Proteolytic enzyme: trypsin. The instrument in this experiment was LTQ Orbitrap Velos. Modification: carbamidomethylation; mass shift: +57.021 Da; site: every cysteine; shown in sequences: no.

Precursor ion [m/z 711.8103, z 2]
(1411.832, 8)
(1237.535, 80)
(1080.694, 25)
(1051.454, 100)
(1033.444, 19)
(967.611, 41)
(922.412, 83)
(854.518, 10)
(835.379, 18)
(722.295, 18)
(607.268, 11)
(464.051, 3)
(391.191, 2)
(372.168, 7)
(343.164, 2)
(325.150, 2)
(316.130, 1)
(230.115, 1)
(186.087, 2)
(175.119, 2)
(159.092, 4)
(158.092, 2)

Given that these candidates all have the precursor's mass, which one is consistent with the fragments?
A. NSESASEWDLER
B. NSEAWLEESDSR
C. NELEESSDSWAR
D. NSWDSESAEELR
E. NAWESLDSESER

Answer: E
The b and y ions that match come to 1 for A, 3 for B, 1 for C, 1 for D and 10 for E.

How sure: near certain, 99%
Fragment matches: 158.092 [a2], 159.092 [immonium W], 175.119 [y1], 186.087 [b2], 316.130 [internal WE], 372.168 [b3], 391.191 [y3], 607.268 [y5], 722.295 [y6], 835.379 [y7], 922.412 [y8], 1033.444 [y9-H2O], 1051.454 [y9], 1237.535 [y10]